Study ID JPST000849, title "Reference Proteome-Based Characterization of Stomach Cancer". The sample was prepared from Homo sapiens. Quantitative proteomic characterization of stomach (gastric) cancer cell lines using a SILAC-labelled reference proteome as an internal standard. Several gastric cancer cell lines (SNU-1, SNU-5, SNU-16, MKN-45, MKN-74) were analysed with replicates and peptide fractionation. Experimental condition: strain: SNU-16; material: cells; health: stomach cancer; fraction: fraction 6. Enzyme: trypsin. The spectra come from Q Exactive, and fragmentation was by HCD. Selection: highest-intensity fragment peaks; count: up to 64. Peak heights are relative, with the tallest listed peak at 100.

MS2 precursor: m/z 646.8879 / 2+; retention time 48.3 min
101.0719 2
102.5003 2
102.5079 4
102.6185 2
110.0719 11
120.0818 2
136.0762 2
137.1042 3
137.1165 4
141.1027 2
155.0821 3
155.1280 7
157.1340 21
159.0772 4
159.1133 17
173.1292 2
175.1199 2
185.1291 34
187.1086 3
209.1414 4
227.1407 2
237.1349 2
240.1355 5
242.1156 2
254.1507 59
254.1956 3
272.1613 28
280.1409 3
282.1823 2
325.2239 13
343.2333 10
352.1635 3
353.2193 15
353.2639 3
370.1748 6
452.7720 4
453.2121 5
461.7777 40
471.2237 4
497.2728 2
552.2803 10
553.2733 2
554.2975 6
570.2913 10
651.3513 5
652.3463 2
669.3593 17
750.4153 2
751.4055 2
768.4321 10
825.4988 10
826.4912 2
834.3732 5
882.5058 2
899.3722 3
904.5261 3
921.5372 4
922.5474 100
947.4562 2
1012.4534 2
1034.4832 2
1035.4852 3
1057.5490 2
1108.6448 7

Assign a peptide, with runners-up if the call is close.
1) LASVPGSQTVVVK[Label:13C(6)15N(2)] | firm

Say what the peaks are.
- 155.1280: y1
- 254.1956: y2
- 353.2639: y3
- 825.4988: y8
- 922.5474: y9
- 461.7777: y9(2+)
- 1108.6448: y11
- 185.1291: b2
- 272.1613: b3
- 137.1165: y1-H2O
- 904.5261: y9-H2O
- 452.7720: y9-H2O(2+)
- 254.1507: b3-H2O
- 353.2193: b4-H2O
- 157.1340: a2
- 155.0821: int(PG)
- 159.0772: int(AS)
- 159.1133: int(SV-CO)
- 187.1086: int(SV)
- 242.1156: int(PGS)
- 370.1748: int(PGSQ)
- 471.2237: int(PGSQT)
- 570.2913: int(PGSQTV)
- 101.0719: imm Q

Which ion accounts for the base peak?
Peak at m/z 922.5474, assigned y9: the last 9 residues (PGSQTVVVK), charge 1+.

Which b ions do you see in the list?
b2 and b3.